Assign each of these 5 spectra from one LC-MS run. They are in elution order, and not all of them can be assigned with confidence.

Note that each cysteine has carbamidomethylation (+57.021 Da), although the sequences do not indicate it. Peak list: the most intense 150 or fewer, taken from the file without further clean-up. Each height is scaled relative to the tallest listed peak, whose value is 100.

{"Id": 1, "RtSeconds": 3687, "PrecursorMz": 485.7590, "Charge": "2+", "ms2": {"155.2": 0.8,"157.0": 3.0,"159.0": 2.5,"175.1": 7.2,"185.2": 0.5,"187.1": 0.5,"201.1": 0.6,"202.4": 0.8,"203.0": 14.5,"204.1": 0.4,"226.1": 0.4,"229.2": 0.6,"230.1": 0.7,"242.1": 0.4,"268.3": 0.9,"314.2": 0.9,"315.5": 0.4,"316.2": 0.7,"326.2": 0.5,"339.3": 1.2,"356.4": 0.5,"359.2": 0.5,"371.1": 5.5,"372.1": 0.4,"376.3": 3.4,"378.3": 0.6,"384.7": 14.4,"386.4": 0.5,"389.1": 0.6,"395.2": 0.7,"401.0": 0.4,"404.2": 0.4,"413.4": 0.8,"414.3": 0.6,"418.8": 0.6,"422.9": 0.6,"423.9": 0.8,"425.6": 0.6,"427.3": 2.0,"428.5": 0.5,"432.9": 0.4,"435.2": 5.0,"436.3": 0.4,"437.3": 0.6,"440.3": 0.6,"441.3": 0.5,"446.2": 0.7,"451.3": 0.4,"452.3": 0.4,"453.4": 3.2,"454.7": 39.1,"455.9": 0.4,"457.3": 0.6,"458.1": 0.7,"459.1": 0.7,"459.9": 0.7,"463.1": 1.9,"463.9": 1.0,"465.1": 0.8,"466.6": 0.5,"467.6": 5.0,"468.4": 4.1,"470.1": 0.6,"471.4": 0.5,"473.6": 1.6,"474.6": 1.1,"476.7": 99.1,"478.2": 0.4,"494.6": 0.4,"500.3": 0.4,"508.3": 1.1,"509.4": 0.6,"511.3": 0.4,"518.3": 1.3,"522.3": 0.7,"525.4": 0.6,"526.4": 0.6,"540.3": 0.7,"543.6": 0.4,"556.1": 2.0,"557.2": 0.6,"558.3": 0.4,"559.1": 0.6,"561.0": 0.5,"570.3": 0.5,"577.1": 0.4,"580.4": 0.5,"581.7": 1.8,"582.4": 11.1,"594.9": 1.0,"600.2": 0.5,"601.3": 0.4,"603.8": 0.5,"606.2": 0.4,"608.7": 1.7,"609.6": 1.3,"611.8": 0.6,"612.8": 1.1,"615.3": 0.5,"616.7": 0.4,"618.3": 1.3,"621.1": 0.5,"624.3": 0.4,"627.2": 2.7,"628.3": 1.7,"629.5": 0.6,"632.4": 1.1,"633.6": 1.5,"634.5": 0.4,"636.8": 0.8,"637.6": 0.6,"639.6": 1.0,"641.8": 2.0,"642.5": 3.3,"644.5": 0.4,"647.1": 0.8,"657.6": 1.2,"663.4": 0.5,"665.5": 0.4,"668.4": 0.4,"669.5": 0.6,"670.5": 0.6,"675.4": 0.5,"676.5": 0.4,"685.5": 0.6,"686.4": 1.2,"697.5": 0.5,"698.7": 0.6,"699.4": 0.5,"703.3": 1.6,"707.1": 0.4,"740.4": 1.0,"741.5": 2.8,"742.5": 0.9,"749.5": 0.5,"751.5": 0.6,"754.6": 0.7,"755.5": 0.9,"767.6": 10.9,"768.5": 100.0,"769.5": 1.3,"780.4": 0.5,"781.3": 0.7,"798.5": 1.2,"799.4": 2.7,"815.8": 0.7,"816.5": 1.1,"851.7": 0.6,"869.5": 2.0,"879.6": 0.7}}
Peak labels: 175.1 a2 | 203.0 b2 | 371.1 b3-H2O | 372.1 b3-H2O M+1 | 384.7 y6^2 | 453.4 y4 | 476.7 precursor-H2O^2 | 582.4 y5 | 768.5 y6 | 769.5 y6 M+1 | 799.4 b7-NH3
Best match: TTWENALK[Label:13C(6)15N(2)]
Estimated probability: 0.99
Alternative assignments: none in contention

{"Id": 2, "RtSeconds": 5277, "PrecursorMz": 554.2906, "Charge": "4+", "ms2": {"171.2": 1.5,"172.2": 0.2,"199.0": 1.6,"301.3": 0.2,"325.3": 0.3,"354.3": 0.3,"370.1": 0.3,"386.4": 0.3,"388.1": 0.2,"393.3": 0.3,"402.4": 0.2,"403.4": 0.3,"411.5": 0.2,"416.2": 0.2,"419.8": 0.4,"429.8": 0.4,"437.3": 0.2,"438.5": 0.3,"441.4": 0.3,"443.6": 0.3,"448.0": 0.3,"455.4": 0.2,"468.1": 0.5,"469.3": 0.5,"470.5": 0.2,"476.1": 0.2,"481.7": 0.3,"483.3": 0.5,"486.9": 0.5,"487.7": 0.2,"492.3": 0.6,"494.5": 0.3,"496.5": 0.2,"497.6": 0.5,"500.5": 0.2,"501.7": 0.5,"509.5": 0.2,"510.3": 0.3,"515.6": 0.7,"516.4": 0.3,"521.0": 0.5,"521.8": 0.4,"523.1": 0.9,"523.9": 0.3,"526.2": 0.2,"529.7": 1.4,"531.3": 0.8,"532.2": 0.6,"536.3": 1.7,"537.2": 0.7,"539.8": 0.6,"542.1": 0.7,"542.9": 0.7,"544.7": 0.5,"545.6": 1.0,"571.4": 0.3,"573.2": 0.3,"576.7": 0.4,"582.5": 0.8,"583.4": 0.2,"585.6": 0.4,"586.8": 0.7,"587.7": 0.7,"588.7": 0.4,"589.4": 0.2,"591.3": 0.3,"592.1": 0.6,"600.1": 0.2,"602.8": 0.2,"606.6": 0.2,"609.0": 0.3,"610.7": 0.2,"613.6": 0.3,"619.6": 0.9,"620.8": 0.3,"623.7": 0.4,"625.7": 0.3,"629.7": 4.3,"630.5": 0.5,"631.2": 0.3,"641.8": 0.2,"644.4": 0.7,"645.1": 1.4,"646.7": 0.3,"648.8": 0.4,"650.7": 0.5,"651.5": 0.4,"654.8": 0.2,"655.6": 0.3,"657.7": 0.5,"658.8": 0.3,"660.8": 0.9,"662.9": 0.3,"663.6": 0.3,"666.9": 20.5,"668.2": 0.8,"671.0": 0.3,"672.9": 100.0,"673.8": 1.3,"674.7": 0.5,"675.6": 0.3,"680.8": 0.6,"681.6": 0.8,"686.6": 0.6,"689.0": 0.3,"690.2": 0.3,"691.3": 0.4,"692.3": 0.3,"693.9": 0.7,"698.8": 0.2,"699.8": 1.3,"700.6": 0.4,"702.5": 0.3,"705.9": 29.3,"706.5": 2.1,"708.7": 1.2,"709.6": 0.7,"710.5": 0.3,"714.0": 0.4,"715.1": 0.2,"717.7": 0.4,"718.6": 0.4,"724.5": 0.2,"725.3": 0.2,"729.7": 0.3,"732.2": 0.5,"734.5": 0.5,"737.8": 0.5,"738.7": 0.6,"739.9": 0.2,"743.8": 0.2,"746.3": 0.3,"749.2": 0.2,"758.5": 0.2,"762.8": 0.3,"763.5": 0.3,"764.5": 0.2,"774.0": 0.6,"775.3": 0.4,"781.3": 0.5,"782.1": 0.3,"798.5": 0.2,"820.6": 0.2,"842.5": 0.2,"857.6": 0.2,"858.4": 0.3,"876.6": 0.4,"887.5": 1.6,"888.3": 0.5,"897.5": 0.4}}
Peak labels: 629.7 y16^3 | 666.9 y17-H2O^3 or y17-NH3^3 | 672.9 y17^3 | 705.9 y11^2 or y18^3
Best match: VVEIGGIK[Label:13C(6)15N(2)]DK[Label:13C(6)15N(2)]DFYDSETFK[Label:13C(6)15N(2)]
Estimated probability: 0.60
Alternative assignments: none in contention

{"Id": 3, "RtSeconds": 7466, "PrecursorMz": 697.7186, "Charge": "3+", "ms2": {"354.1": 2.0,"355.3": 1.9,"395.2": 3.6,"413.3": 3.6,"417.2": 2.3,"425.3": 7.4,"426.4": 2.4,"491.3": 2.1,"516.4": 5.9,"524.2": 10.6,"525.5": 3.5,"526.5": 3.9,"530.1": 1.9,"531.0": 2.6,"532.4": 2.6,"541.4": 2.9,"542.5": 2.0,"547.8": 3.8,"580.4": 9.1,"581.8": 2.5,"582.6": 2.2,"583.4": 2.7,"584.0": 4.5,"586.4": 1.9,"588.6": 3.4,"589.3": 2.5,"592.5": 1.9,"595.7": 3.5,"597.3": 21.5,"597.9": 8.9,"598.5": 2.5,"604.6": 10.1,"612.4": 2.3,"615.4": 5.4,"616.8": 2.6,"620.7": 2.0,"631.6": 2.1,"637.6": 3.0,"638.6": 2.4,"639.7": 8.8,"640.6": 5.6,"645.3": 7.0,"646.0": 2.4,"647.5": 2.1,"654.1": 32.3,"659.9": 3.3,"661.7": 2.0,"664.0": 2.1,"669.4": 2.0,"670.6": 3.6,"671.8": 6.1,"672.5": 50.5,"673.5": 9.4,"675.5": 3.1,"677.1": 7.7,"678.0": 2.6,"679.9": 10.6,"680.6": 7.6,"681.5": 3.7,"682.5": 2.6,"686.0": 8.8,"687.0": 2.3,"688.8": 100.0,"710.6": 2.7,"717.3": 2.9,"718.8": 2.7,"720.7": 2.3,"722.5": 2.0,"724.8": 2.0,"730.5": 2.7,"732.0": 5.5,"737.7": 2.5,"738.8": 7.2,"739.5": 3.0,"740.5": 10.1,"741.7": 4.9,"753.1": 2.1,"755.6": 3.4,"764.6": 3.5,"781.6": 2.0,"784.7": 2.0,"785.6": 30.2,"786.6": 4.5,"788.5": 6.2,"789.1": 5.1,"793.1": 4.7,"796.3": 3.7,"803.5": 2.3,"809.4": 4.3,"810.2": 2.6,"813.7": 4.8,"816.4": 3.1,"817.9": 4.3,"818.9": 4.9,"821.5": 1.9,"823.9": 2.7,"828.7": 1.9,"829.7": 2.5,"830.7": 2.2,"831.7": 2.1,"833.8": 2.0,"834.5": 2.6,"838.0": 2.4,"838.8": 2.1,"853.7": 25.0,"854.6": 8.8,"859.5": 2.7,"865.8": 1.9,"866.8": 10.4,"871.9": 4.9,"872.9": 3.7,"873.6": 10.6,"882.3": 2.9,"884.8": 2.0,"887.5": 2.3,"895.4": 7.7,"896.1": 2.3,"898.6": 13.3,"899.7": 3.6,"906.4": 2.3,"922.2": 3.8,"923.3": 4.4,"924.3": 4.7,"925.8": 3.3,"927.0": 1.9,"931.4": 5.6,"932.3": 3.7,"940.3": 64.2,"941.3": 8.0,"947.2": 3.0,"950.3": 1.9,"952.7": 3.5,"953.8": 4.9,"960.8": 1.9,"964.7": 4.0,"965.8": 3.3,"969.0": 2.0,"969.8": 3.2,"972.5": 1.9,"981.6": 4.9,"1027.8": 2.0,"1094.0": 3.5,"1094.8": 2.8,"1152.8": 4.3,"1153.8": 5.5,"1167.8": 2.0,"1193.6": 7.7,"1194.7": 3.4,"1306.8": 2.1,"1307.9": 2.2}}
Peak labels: 417.2 y3 | 516.4 y4 | 524.2 b9-H2O^2 or b9-NH3^2 | 597.3 b10^2 or y5-H2O | 615.4 y5 | 654.1 b11^2 | 672.5 y6 | 673.5 y6 M+1 | 740.5 y13-H2O^2 | 785.6 y7 | 786.6 y7 M+1 | 866.8 y15^2 | 898.6 y8 | 899.7 y8 M+1 | 940.3 y16^2 | 1027.8 y9 | 1193.6 b10 | 1194.7 b10 M+1 | 1306.8 b11
Best match: VIFPHVEQNELLGVVDFK[Label:13C(6)15N(2)]
Estimated probability: 0.99
Alternative assignments: none in contention

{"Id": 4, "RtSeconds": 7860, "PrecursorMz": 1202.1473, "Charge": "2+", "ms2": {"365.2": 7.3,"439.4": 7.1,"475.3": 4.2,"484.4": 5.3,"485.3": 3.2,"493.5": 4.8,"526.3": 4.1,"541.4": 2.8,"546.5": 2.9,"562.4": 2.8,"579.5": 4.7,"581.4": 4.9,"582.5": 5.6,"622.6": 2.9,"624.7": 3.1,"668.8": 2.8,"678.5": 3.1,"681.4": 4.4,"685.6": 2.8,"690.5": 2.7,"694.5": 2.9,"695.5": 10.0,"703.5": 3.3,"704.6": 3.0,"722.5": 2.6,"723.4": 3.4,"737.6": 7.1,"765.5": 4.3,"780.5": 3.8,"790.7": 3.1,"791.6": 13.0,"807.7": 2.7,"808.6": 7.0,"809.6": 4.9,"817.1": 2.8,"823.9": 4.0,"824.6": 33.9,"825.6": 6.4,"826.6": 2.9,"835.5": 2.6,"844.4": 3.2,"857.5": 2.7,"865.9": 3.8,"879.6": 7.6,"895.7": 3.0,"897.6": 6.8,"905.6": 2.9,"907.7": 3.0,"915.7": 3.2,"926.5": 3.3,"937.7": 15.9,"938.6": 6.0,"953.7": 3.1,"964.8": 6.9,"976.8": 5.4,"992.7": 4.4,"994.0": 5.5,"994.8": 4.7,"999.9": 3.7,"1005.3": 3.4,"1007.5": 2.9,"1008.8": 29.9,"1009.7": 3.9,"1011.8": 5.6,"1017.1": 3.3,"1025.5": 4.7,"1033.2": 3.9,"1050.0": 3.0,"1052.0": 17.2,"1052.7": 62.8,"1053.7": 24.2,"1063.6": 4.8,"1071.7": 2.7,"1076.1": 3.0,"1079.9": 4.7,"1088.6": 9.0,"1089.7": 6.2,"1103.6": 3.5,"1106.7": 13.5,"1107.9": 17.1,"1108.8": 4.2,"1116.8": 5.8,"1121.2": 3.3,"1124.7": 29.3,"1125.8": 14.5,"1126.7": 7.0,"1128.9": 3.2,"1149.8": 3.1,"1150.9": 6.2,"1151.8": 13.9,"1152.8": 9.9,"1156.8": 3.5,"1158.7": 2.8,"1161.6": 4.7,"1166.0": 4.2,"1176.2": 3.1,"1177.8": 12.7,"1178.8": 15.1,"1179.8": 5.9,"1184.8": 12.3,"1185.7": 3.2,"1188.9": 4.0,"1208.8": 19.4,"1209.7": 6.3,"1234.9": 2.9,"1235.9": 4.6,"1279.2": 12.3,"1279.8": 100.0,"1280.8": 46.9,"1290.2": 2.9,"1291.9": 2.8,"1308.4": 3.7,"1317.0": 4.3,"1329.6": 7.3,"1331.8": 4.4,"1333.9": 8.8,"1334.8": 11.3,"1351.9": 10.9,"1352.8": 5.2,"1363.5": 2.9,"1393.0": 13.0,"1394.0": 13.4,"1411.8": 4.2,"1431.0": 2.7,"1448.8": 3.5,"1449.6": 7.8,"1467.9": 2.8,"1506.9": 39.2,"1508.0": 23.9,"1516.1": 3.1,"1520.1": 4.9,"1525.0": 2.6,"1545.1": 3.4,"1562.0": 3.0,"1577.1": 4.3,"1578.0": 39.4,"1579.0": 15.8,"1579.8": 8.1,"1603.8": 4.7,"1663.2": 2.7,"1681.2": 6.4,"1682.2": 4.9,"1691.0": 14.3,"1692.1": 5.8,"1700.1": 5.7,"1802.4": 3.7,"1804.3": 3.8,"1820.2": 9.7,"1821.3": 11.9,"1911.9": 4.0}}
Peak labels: 493.5 y4 | 622.6 y5 | 685.6 a8 | 695.5 b8-H2O | 723.4 y6 | 808.6 b9-H2O | 824.6 y7 | 825.6 y7 M+1 | 879.6 b10-H2O | 897.6 b10 | 937.7 y8 | 938.6 y8 M+1 | 1008.8 y19^2 | 1011.8 b11 | 1052.7 y9 | 1053.7 y9 M+1 | 1106.7 b12-H2O | 1124.7 b12 | 1125.8 b12 M+1 | 1151.8 y10 | 1152.8 y10 M+1 | 1177.8 b13-H2O | 1208.8 y11 | 1209.7 y11 M+1 | 1279.8 y12 | 1280.8 y12 M+1 | 1333.9 b15-H2O | 1334.8 b15-NH3 | 1351.9 b15 | 1352.8 b15 M+1 | 1393.0 y13 | 1394.0 y13 M+1 | 1448.8 b16-H2O | 1506.9 y14 | 1508.0 y14 M+1 | 1578.0 y15 | 1579.0 y15 M+1 | 1691.0 y16 | 1692.1 y16 M+1 | 1820.2 y17 | 1821.3 y17 M+1
Best match: GGSVSPVELANIAGVDITTEQPLK[Label:13C(6)15N(2)]
Estimated probability: 0.99
Alternative assignments: none in contention

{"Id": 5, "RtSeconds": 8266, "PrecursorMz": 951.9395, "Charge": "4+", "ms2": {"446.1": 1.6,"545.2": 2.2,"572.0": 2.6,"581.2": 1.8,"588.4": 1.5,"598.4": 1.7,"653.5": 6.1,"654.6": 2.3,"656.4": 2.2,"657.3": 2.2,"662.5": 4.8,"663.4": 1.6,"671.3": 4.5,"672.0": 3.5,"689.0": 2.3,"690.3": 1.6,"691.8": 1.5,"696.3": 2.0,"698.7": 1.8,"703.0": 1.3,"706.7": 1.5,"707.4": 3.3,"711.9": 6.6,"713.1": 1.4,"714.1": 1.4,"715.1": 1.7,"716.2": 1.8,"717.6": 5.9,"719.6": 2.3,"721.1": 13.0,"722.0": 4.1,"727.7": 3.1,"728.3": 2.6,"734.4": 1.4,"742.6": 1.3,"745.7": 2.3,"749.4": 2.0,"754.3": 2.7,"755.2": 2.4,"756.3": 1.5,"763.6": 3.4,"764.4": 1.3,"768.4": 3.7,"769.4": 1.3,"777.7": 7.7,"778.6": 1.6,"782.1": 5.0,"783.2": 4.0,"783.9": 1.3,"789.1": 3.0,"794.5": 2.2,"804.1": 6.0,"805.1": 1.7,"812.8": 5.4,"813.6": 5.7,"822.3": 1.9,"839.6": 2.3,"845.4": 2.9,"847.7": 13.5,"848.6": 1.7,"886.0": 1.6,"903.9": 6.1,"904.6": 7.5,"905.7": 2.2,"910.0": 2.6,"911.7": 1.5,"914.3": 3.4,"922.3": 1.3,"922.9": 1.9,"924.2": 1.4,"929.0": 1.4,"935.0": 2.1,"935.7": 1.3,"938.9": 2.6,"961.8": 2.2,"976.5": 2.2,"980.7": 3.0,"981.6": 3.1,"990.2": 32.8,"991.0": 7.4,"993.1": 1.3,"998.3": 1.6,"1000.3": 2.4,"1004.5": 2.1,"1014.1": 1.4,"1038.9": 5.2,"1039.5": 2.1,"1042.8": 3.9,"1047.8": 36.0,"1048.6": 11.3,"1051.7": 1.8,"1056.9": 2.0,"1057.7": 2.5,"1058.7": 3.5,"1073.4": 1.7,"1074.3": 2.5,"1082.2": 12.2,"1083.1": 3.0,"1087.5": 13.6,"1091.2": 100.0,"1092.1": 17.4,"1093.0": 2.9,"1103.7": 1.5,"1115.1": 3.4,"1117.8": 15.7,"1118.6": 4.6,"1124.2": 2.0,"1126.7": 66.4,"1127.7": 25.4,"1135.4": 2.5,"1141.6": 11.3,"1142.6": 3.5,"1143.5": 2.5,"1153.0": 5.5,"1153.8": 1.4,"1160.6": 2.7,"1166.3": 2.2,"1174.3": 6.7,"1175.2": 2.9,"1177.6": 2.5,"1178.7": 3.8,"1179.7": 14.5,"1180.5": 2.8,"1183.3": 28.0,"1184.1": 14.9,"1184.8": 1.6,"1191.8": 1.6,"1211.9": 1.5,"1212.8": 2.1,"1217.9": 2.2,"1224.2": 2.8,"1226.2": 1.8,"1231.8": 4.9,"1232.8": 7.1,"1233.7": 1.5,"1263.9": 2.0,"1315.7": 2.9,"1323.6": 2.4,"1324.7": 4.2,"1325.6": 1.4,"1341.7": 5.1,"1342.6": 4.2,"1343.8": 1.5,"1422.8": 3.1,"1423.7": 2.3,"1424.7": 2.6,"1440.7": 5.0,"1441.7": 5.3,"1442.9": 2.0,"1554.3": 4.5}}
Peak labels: 721.1 b12^2 | 768.4 y7 | 769.4 y7 M+1 | 839.6 y8 | 847.7 y16^2 or b15-H2O^2 | 990.2 y19^2 | 1039.5 y10 | 1047.8 y20^2 | 1091.2 y21^2 | 1117.8 y22-H2O^2 or y22-NH3^2 | 1126.7 y22^2 | 1179.7 b33^3 | 1183.3 y23^2 | 1341.7 b11 | 1342.6 b11 M+1 | 1440.7 b12 | 1441.7 b12 M+1
Best match: EGYNVVDHYTYVLASDGDLMEGISHEAASFAGHNK[Label:13C(6)15N(2)]
Estimated probability: 0.99
Alternative assignments: none in contention

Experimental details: The material is from Staphylococcus aureus subsp. aureus str. Newman. The proteins had been digested by trypsin. The method of fragmentation was CID. MS2 resolution: low (0.5 m/z tolerance).